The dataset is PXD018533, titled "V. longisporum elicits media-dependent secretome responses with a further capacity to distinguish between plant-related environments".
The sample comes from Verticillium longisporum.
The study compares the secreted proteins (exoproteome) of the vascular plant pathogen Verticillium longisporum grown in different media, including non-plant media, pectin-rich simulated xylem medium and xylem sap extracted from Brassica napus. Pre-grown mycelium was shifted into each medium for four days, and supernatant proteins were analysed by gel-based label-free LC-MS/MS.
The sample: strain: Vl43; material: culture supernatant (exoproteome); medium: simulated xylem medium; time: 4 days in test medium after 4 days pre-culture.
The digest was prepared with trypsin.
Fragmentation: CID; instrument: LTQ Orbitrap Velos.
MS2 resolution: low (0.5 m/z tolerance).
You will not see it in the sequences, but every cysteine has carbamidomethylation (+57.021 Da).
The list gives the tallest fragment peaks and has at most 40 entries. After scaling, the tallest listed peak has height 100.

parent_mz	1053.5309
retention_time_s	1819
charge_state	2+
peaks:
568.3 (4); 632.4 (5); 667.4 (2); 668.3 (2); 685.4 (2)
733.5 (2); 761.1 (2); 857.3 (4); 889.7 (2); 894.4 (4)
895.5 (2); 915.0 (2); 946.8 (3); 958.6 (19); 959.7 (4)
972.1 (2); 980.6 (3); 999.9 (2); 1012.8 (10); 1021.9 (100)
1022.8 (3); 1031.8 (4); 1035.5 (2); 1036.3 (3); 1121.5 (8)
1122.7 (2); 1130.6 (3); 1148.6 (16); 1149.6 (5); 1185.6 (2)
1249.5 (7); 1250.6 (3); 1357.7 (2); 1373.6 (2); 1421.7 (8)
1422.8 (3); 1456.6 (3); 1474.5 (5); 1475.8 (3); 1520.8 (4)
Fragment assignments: y8 (958.6), b11 (1148.6), y12 (1421.7), y9 (1121.5), y10 (1249.5), b14 (1474.5), b11 iso1 (1149.6), y5 (632.4), y13 (1520.8), y8 iso1 (959.7), b6-H2O (568.3), b9 (857.3), b11-H2O (1130.6), y10 iso1 (1250.6), b14-H2O (1456.6), y12 iso1 (1422.8), b7 (685.4), b13 (1373.6), y6 (733.5), b7-NH3 (668.3), y9 iso1 (1122.7), y13++ (761.1), b7-H2O (667.4)
Best match: TLNAADVGDKYPQTPM[Oxidation]QIK
Match confidence: 0.99
PTMs: oxidation on M16 | Error: +0.4 ppm | Matched intensity: 44% | Backbone bonds with an ion: 7 of 18 | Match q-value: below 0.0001 | From protein: Crh-like protein (HYQ45_010289, A0A8I3APJ3) | Taxon: Verticillium longisporum | Measured neutral mass: 2105.047 Da | Order not fixed by the main ion series: T1-D6, G8-D9, P12-Q13, P15-K19